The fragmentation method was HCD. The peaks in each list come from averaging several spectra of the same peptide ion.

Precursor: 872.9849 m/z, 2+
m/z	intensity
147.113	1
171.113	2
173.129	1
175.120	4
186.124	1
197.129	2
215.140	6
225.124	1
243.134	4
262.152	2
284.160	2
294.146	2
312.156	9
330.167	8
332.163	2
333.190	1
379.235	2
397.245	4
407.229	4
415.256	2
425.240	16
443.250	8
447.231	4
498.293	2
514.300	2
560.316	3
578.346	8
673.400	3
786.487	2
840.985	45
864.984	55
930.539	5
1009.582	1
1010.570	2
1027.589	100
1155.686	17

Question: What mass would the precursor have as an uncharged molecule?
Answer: With 1.00728 as the proton mass, (m/z − 1.00728) × 2 = 1743.955 Da.

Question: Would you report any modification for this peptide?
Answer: Yes. Mods: oxidation on M5.

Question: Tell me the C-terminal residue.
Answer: R, that is, arginine.

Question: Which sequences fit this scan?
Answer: EISLM[+15.9949]KPGSLLINASR (0.99)

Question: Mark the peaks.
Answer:
- 175.120: y1
- 262.152: y2
- 333.190: y3
- 447.231: y4
- 560.316: y5
- 673.400: y6
- 786.487: y7
- 930.539: y9
- 1027.589: y10
- 514.300: y10^2
- 1155.686: y11
- 578.346: y11^2
- 243.134: b2
- 330.167: b3
- 443.250: b4
- 1009.582: y10-18
- 1010.570: y10-17
- 225.124: b2-18
- 312.156: b3-18
- 425.240: b4-18
- 215.140: a2
- 415.256: a4
- 840.985: precursor-64^2

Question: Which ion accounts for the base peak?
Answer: The ion at m/z 1027.589 is y10, corresponding to the last 10 residues (PGSLLINASR), charge 1+.

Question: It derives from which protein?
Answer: D-3-phosphoglycerate dehydrogenase (serA, P0A9T0), residues 225 to 240.

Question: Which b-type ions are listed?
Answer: b2, b3 and b4.

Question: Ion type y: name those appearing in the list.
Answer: y1, y2, y3, y4, y5, y6, y7, y9, y10 and y11.